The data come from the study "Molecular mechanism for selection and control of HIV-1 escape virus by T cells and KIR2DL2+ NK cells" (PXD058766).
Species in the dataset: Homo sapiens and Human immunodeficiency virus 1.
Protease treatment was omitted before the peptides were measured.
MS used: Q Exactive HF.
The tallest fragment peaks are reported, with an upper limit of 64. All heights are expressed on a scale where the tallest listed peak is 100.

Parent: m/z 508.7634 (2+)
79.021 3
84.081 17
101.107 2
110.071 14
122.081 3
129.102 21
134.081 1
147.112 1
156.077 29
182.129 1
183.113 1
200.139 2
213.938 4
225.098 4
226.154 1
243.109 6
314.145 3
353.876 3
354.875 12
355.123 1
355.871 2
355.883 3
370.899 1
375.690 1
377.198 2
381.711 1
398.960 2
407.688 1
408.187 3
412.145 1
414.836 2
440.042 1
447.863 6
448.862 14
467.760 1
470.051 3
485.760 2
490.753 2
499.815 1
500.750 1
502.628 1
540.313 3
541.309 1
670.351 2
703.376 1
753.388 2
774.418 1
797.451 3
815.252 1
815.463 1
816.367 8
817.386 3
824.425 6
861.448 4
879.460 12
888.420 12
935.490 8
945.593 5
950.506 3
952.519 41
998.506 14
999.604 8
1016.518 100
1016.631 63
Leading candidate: KAM[Oxidation]EKVASH 99%
Mods: oxidation on M3
Theoretical neutral mass: 1015.5121 Da
Backbone bonds with an ion: 7 of 8
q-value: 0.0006
From protein: Rho guanine nucleotide exchange factor TIAM2 (TIAM2, Q8IVF5)
Location: 1281-1289
Protein's organism: Homo sapiens
Precursor neutral mass: 1015.512 Da
Residues whose order the peaks leave open: K5-V6
Marked peaks:
79.021 3 n/a
84.081 17 imm(K-NH3)
101.107 2 a1
110.071 14 imm(H)
122.081 3 n/a
129.102 21 n/a
134.081 1 n/a
147.112 1 n/a
156.077 29 y1
182.129 1 b2-H2O
183.113 1 b2-NH3
200.139 2 b2
213.938 4 n/a
225.098 4 y2-H2O
226.154 1 n/a
243.109 6 y2
314.145 3 y3
353.876 3 n/a
354.875 12 n/a
355.123 1 n/a
355.871 2 n/a
355.883 3 n/a
370.899 1 n/a
375.690 1 n/a
377.198 2 n/a
381.711 1 n/a
398.960 2 n/a
407.688 1 n/a
408.187 3 n/a
412.145 1 n/a
414.836 2 n/a
440.042 1 n/a
447.863 6 n/a
448.862 14 n/a
467.760 1 n/a
470.051 3 n/a
485.760 2 n/a
490.753 2 n/a
499.815 1 n/a
500.750 1 n/a
502.628 1 n/a
540.313 3 b5-CH4SO
541.309 1 y5
670.351 2 y6
703.376 1 b6
753.388 2 y7-CH4SO
774.418 1 b7
797.451 3 b8-CH4SO
815.252 1 n/a
815.463 1 n/a
816.367 8 n/a
817.386 3 y7
824.425 6 y8-CH4SO
861.448 4 b8
879.460 12 n/a
888.420 12 y8
935.490 8 n/a
945.593 5 n/a
950.506 3 n/a
952.519 41 n/a
998.506 14 n/a
999.604 8 n/a
1016.518 100 prec
1016.631 63 n/a